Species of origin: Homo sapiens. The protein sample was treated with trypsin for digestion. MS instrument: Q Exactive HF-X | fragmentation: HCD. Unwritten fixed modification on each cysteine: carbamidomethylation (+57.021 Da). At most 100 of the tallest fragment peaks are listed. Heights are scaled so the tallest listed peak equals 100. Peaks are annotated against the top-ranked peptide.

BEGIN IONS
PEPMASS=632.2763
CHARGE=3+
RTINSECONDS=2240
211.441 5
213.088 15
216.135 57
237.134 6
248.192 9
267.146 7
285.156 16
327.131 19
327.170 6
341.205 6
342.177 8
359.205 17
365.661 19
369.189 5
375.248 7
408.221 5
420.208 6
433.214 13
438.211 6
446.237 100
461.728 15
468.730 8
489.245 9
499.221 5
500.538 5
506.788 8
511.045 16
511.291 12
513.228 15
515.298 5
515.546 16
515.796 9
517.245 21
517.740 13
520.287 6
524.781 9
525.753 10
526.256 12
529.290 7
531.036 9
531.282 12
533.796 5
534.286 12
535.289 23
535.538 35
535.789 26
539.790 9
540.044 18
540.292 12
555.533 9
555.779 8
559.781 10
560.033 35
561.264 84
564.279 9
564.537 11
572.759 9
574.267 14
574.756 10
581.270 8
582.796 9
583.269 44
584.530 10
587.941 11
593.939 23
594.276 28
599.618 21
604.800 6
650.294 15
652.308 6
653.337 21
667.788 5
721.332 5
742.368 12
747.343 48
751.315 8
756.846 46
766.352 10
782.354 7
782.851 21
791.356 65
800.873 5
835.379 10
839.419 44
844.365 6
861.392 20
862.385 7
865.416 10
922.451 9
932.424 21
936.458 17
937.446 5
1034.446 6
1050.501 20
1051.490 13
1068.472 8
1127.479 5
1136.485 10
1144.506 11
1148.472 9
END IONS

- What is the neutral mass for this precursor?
  Result 1893.807 Da; calc: (m/z − 1.00728) × 3.

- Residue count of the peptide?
  16 residues.

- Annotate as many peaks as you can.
  359.205: y3, 446.237: y4, 561.264: y5, 747.343: y6, 861.392: y7, 932.424: y8, 1144.506: y10, 572.759: y10++, 756.846: y13++, 216.135: b2, 751.315: b6, 1148.472: b10, 667.788: b11++, 342.177: y3-NH3, 365.661: y6-NH3++, 844.365: y7-NH3, 1127.479: y10-NH3, 791.356: y14-H3PO4++, 285.156: b3-H3PO4, 653.337: b6-H3PO4, 327.170: b6-H3PO4++, 865.416: b8-H3PO4, 433.214: b8-H3PO4++, 936.458: b9-H3PO4, 468.730: b9-H3PO4++, 1050.501: b10-H3PO4, 525.753: b10-H3PO4++, 599.618: p-H3PO4+++, 213.088: DP internal, 369.189: PRD internal, 581.270: PRDPD internal, 652.308: PRDPDA internal, 526.256: b10-H3PO4++ isotope

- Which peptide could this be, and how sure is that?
  SKS[Phospho]PRDPDANWDSPSR (prob. 99%)

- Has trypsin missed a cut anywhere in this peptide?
  Yes; the enzyme missed 2, after K2 and R5.

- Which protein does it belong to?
  AF4/FMR2 family member 4 (AFF4, Q9UHB7), residues 210 to 225.

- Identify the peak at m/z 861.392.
  What appears at m/z 861.392 is y7, namely the last 7 residues (NWDSPSR), charge 1+.